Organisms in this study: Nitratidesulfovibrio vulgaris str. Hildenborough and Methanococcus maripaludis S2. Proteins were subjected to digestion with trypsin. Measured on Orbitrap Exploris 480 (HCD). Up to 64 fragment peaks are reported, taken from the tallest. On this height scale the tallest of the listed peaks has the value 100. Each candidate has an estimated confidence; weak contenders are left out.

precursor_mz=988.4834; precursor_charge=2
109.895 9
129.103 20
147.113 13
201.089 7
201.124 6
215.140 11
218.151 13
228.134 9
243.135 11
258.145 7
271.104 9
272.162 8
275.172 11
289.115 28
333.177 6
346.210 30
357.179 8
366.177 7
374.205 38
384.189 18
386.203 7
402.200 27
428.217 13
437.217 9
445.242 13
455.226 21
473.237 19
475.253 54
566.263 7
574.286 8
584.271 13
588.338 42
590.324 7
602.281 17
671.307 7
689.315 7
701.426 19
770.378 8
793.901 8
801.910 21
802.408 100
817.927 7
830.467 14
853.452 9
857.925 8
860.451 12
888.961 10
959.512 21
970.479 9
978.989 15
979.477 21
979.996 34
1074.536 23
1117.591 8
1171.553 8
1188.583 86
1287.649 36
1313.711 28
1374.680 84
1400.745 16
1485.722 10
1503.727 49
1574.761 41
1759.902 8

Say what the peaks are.
147.113 is y1 | 275.172 is y2 | 346.210 is y3 | 475.253 is y4 | 588.338 is y5 | 701.426 is y6 | 830.467 is y7 | 959.512 is y8 | 1074.536 is y9 | 1188.583 is y10 | 1287.649 is y11 | 1374.680 is y12 | 1503.727 is y13 | 1574.761 is y14 | 289.115 is b4 | 402.200 is b5 | 473.237 is b6 | 602.281 is b7 | 689.315 is b8 | 129.103 is y1-H2O | 258.145 is y2-NH3 | 1171.553 is y10-NH3 | 1485.722 is y13-H2O | 271.104 is b4-H2O | 384.189 is b5-H2O | 455.226 is b6-H2O | 584.271 is b7-H2O | 671.307 is b8-H2O | 770.378 is b9-H2O | 374.205 is a5 | 445.242 is a6 | 574.286 is a7 | 979.477 is prec-H2O²⁺ | 201.089 is internal AE | 215.140 is internal EI-CO | 228.134 is internal GGL | 243.135 is internal EI

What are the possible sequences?
SSGGLAESVNDEEIIEAQK (99%)
Further peaks fit a co-eluting peptide: SLAASFSPEKVAAQTGVDAK, 2+, precursor 989.02. Ions: 201.124 is b2 | 218.151 is y2 | 272.162 is b3 | 333.177 is y3 | 860.451 is y9 | 1117.591 is b11 | 1313.711 is y13 | 1400.745 is y14 | 1759.902 is b18